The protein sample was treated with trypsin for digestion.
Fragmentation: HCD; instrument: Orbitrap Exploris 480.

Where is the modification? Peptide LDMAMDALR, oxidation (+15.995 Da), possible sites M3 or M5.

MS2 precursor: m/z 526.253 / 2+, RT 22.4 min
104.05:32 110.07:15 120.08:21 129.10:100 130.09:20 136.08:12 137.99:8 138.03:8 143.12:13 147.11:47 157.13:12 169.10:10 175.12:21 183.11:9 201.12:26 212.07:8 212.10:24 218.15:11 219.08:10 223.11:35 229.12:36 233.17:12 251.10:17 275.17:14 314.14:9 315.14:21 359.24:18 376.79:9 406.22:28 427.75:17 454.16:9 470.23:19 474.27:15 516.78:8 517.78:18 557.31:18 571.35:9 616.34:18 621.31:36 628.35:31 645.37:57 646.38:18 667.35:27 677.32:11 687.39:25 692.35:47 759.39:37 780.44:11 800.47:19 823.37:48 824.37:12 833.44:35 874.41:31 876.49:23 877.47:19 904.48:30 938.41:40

LDMAM[Oxidation]DALR, with M5 as the site. A fit to y5 at 621.31 and y6 at 692.35 is obtained with M5 and not with M3.

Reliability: secure
Marked peaks:
* 104.05 = imm(M)
* 175.12 = y1
* 201.12 = a2
* 229.12 = b2
* 359.24 = y3
* 474.27 = y4
* 621.31 = y5
* 628.35 = y6-CH4SO
* 692.35 = y6
* 759.39 = y7-CH4SO
* 874.41 = y8-CH4SO
* 938.41 = y8